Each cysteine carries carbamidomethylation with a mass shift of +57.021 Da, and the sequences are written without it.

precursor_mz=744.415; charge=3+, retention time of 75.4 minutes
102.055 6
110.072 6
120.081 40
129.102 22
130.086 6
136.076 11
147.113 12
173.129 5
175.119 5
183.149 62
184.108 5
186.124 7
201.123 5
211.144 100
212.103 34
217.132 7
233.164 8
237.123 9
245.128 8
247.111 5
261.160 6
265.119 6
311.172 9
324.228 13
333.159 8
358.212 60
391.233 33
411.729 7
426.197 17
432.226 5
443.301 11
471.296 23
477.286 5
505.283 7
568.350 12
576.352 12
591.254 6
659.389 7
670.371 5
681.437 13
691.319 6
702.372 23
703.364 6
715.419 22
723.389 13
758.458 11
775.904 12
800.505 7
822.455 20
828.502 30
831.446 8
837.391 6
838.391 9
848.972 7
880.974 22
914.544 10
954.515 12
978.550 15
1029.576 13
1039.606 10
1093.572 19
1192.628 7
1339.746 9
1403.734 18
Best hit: IPIFPLFPNVDGVVM(+15.99)GKPFK
Reliability: very high, 99%
Mods: oxidation on M15
Chemical formula: C109H167N23O25S
Calculated mass: 2230.2224 Da
Bonds covered: 14 of 19
Protein's organism: Homo sapiens
Assignments:
211.144: b2
183.149: a2
358.212: int PIF
120.081: immonium F
212.103: int PN
391.233: y3
828.502: b7
702.372: y13++
471.296: b4
715.419: int PIFPLF
880.974: y16++
129.102: y1-H2O
822.455: y7
1093.572: y10
1403.734: y13
426.197: int PNVD
978.550: y9
324.228: b3
1029.576: y10-CH4SO
681.437: b6
723.389: y6
576.352: y5
775.904: y14++
147.113: y1
954.515: y17++
568.350: b5
758.458: y7-CH4SO
443.301: a4
1039.606: b9
914.544: y9-CH4SO
311.172: int PNV
245.128: int FP
333.159: int M(+15.99)GK
233.164: int IF-CO
186.124: int GK
411.729: y7++
217.132: int FP-CO
1192.628: y11
800.505: a7
848.972: y16-CH4SO++
505.283: int FPLF
659.389: y6-CH4SO
261.160: int IF
130.086: y1-NH3
247.111: int VM(+15.99)
670.371: y13-CH4SO++
432.226: int VM(+15.99)GK
184.108: int PN-CO

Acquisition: The material is from Homo sapiens. Conditions of this sample: material: ejaculated spermatozoa. Peptides were produced with trypsin as the protease. Tandem mass spectra were obtained by HCD.